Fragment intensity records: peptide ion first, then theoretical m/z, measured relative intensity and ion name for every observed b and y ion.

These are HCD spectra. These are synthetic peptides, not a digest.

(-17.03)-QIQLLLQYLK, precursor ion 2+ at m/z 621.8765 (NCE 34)
147.113 20 y1
225.123 16 b2
260.197 11 y2
353.182 100 b3
423.260 18 y3
466.266 29 b4
551.319 15 y4
579.350 9 b5
664.403 38 y5
692.434 3 b6
777.487 31 y6
890.571 17 y7

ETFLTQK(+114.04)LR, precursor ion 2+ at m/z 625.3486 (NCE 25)
175.119 13 y1
231.098 8 b2
288.203 15 y2
378.166 20 b3
380.227 6 y5^2+
436.769 10 y6^2+
491.250 6 b4
510.303 23 y7^2+
530.341 22 y3
560.827 5 y8^2+
592.298 3 b5
658.399 40 y4
759.447 100 y5
872.531 36 y6
962.494 3 b7
1019.600 22 y7
1075.578 2 b8

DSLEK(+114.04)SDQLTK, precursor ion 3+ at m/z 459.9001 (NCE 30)
147.113 38 y1
203.066 47 b2
248.160 44 y2
316.150 3 b3
346.185 3 y6^2+
361.245 29 y3
445.193 8 b4
467.254 39 y7^2+
489.303 26 y4
531.775 17 y8^2+
588.317 30 y9^2+
604.330 28 y5
631.833 3 y10^2+
687.331 8 b5
691.362 100 y6
933.500 19 y7
1062.543 7 y8

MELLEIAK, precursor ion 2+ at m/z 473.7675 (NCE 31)
147.113 10 y1
218.150 15 y2
261.090 59 b2
287.184 1 y5^2+
331.234 17 y3
374.174 9 b3
460.277 18 y4
487.258 1 b4
573.361 35 y5
616.301 2 b5
686.445 100 y6
815.487 59 y7